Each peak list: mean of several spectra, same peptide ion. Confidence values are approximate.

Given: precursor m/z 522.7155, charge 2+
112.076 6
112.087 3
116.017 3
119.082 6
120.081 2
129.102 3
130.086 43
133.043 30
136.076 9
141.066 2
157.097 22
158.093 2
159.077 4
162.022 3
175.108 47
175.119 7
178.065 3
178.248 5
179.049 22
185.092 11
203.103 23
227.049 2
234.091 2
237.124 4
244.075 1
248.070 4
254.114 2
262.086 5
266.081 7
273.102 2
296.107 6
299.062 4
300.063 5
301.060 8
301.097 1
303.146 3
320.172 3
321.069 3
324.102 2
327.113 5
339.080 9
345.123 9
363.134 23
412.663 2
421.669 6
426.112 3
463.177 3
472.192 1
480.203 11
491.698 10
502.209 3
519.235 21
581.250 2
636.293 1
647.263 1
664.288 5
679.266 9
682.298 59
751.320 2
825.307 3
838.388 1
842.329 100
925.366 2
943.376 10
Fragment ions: 179.049 -> y1, 266.081 -> y2, 519.235 -> y4, 842.329 -> y6, 421.669 -> y6++, 943.376 -> y7, 472.192 -> y7++, 203.103 -> b2, 363.134 -> b3, 682.298 -> b5, 248.070 -> y2-H2O, 502.209 -> y4-NH3, 825.307 -> y6-NH3, 412.663 -> y6-H2O++, 925.366 -> y7-H2O, 185.092 -> b2-H2O, 345.123 -> b3-H2O, 664.288 -> b5-H2O, 175.108 -> a2, 234.091 -> int. TC(cam)-CO, 244.075 -> int. TC(cam)-H2O, 262.086 -> int. TC(cam), 296.107 -> int. C(cam)Y-CO, 320.172 -> int. YR, 324.102 -> int. C(cam)Y, 480.203 -> int. C(cam)YR, 581.250 -> int. TC(cam)YR, 112.087 -> Imm-R-NH3, 133.043 -> Imm-C(cam), 136.076 -> Imm-Y
Best candidate: TTC(cam)YRPSC(cam)
Conf.: 99%
Modified residues: carbamidomethylation on C3 and carbamidomethylation on C8; Stretches of unproven order: none

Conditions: Sampled organism(s): Homo sapiens. Fragmentation mode: HCD.